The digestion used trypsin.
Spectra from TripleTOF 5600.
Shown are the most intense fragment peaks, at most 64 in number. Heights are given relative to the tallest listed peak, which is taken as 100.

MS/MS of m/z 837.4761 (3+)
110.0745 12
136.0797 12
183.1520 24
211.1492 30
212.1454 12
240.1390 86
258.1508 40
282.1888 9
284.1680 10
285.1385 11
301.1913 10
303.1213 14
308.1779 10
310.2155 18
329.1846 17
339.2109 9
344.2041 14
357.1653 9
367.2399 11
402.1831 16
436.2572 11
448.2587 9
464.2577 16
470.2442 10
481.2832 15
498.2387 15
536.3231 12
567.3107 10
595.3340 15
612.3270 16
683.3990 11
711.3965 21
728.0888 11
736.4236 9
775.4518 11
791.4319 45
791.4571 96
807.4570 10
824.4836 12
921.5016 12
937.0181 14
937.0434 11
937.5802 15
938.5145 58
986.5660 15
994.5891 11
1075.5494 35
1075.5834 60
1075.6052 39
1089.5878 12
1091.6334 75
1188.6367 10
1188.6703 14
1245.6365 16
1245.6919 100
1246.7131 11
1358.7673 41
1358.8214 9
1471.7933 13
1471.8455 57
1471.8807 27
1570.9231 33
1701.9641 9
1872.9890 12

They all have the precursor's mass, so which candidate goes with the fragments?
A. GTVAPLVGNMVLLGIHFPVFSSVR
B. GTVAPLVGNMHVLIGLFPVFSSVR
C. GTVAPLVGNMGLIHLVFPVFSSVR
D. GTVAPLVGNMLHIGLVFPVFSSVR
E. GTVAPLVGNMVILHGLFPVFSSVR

A, sequence GTVAPLVGNMVLLGIHFPVFSSVR.

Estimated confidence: 99%
Matched peaks:
ion	m/z
H immonium	110.0745
b3-18	240.1390
b3	258.1508
int(HF)	285.1385
a4	301.1913
int(PLV)	310.2155
b4	329.1846
int(MVL)	344.2041
int(PLVG)	367.2399
int(VGNM)	402.1831
y4	448.2587
int(PLVGN)	481.2832
y5	595.3340
y13(2+)	736.4236
y7	791.4319
y8-17	921.5016
y17(2+)	937.0181
y8	938.5145
y18(2+)	986.5660
y9	1075.5834
b21(2+)	1075.6052
y20(2+)	1091.6334
y10	1188.6367
y11	1245.6919
y12	1358.7673
y13	1471.8455
y14	1570.9231
y15	1701.9641
y17	1872.9890